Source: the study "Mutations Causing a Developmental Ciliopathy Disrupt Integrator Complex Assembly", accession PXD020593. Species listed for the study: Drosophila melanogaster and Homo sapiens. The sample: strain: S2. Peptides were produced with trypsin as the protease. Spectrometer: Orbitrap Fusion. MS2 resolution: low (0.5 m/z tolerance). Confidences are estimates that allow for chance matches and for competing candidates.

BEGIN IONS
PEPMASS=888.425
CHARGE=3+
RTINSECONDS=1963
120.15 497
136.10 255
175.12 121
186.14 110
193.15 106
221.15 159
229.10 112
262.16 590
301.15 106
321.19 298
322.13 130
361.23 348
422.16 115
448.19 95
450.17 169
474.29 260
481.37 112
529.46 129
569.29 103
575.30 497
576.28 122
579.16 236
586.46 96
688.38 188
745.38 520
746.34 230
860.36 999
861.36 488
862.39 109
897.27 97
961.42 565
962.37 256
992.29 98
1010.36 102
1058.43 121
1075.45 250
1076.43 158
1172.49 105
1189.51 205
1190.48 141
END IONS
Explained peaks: 175.12 (y1+ +R) | 262.16 (y2+ +S) | 361.23 (y3+ +V) | 474.29 (y4+ +L) | 575.30 (y5+ +T) | 688.38 (y6+ +L) | 745.38 (y7+ +G) | 860.36 (y8+ +N[Deamidated]) | 961.42 (y9+ +T) | 481.37 (y9++) | 1075.45 (y10+ +N) | 1189.51 (y11+ +N) | 186.14 (b3+ +GAG) | 450.17 (b5+ +YT) | 897.27 (b9+) | 1010.36 (b10+ +I) | 1058.43 (y10-NH3+) | 1172.49 (y11-NH3+) | 579.16 (b6-H2O+) | 992.29 (b10-H2O+) | 321.19 (a4+) | 422.16 (a5+) | 569.29 (a6+) | 120.15 (imm F) | 136.10 (imm Y) | 576.28 (y5+ iso1) | 746.34 (y7+ iso1) | 861.36 (y8+ iso1) | 962.37 (y9+ iso1) | 1076.43 (y10+ iso1) | 1190.48 (y11+ iso1)
Leading candidate: GAGYTFGQDISETFNNTN[Deamidated]GLTLVSR
Confidence: low
Neutral mass: 2662.253 Da